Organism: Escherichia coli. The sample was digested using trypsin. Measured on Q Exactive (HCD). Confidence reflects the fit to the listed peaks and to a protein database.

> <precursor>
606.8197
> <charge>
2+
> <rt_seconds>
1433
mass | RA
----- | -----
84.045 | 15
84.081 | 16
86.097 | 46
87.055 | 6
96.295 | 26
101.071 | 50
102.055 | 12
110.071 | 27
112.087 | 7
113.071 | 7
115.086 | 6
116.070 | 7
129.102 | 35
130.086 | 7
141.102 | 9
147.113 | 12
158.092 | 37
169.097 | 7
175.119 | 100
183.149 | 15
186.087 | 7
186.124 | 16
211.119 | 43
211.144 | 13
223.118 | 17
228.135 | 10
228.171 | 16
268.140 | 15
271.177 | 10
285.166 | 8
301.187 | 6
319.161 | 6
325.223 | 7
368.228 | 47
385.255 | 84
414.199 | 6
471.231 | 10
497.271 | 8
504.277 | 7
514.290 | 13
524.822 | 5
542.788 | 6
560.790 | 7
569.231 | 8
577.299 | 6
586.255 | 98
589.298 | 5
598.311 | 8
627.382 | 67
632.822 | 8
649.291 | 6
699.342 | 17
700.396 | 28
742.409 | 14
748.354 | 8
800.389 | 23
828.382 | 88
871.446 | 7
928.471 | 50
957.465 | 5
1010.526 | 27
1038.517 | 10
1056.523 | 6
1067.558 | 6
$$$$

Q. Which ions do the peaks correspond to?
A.
m/z 175.119: y1 +R
m/z 385.255: y3 +PL
m/z 627.382: y5 +IE
m/z 742.409: y6 +D
m/z 871.446: y7 +E
m/z 928.471: y8 +G
m/z 542.788: y9 2+ +R
m/z 285.166: b2 +(+57.02)-AR
m/z 471.231: b4 +GE
m/z 586.255: b5 +D
m/z 699.342: b6 +I
m/z 828.382: b7 +E
m/z 1038.517: b9 +PL
m/z 158.092: y1-NH3
m/z 271.177: y2-NH3
m/z 368.228: y3-NH3
m/z 497.271: y4-NH3
m/z 268.140: b2-NH3
m/z 569.231: b5-NH3
m/z 101.071: a1
m/z 800.389: a7
m/z 1010.526: a9
m/z 598.311: p-NH3 2+
m/z 183.149: internal-PL-CO
m/z 211.144: internal-PL
m/z 84.045: E-H2O immonium
m/z 86.097: L/I immonium
m/z 102.055: E immonium
m/z 112.087: R-NH3 immonium

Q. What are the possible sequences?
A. (+57.02)-ARGEDIEPLR [0.90]

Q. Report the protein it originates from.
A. Serine--tRNA ligase (serS, P0A8L3), residues 63 to 72.

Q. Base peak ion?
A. The ion at m/z 175.119 is y1, corresponding to the last residue (R), charge 1+.

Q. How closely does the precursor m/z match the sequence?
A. The mass error is -0.8 ppm, as the calculated m/z is 606.8202.